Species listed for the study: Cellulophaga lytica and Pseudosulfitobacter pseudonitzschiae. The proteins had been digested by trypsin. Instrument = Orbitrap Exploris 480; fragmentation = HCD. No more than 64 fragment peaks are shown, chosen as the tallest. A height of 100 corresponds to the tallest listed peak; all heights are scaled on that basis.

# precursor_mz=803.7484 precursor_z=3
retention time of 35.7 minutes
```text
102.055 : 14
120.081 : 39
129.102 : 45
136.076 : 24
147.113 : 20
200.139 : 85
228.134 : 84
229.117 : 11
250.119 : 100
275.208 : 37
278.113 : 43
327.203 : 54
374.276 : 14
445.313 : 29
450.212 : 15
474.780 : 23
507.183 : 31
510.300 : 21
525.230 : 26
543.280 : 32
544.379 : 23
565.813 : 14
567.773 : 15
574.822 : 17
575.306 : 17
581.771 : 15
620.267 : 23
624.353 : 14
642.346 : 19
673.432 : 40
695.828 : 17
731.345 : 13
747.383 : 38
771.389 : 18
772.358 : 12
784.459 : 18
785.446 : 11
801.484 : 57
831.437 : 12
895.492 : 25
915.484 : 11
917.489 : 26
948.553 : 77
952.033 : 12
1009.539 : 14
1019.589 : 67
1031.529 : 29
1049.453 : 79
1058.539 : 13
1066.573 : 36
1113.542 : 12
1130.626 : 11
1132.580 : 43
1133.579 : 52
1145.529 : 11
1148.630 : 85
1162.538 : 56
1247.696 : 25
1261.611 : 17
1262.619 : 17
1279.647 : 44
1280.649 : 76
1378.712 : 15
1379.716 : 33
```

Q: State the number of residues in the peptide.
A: 21 residues in total.

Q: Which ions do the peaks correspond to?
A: y1 147.11 | y2 275.21 | y3 374.28 | y4 445.31 | y5 544.38 | y7 801.48 | y8 948.55 | y8^2+ 474.78 | y9 1019.59 | y9^2+ 510.30 | y10 1148.63 | y10^2+ 574.82 | y11 1247.70 | y11^2+ 624.35 | y15^2+ 831.44 | y16^2+ 895.49 | y17^2+ 952.03 | y18^2+ 1009.54 | y19^2+ 1066.57 | b2 278.11 | b4 507.18 | b5 620.27 | b9 1049.45 | b9^2+ 525.23 | b10 1162.54 | b10^2+ 581.77 | b11 1261.61 | b12^2+ 695.83 | b13^2+ 731.35 | y1-H2O 129.10 | y7-NH3 784.46 | y10-H2O 1130.63 | y10-H2O^2+ 565.81 | a2 250.12 | internal DI 229.12 | imm(E) 102.06 | imm(F) 120.08 | imm(Y) 136.08 | b11 13C 1262.62

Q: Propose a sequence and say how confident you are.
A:
#1 NYNDIKEGDIVEAFQEVAVKK (prob. 99%)
Looks chimeric with: NIVFTNIGPTVMSGR (2+, m/z 803.43): b2 228.13 | b3 327.20 | y4 450.21 | y7 747.38 | y9 917.49 | y10 1031.53 | y11 1132.58 | y12 1279.65 | y13 1378.71